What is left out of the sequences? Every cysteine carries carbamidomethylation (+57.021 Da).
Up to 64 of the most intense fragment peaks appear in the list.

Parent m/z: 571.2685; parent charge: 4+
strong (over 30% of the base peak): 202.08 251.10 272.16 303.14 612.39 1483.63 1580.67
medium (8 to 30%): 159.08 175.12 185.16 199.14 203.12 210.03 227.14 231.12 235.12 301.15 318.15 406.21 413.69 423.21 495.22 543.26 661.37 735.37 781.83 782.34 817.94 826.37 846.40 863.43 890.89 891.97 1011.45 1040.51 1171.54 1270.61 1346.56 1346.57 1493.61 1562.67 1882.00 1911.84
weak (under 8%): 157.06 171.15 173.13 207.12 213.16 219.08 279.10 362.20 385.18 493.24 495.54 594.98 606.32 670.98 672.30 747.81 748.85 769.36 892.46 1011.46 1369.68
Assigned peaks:
* 159.08 = b2
* 175.12 = y1
* 272.16 = b3
* 318.15 = int VMS
* 385.18 = y7++
* 406.21 = y4
* 413.69 = y8++
* 495.22 = y14+++
* 543.26 = y5
* 670.98 = y19+++
* 672.30 = y6
* 748.85 = b15-NH3++
* 769.36 = y7
* 781.83 = y15-H2O++
* 782.34 = y15-NH3++
* 826.37 = y8
* 890.89 = y17++
* 1011.46 = y10
* 1346.57 = y13
* 1483.63 = y14
* 1562.67 = y15-H2O
* 1580.67 = y15
* 1911.84 = y18
First choice: TGLVMSLPHGYDGQGPEHSSGR (secure, 99%)
Matched intensity: 40%
Backbone bonds with an ion: 14 of 21
Observed mass: 2281.045 Da

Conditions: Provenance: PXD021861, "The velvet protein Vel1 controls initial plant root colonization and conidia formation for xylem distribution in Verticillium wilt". Organism of origin: Verticillium dahliae JR2. Sample details: strain: JR2; material: mycelium; medium: potato dextrose medium; time: 72 h growth; extract: GFP-Trap affinity pull-down. Proteolysis: trypsin. The instrument used was Q Exactive HF. Processing: isotope clusters collapsed and converted to charge 1; other peaks left as measured.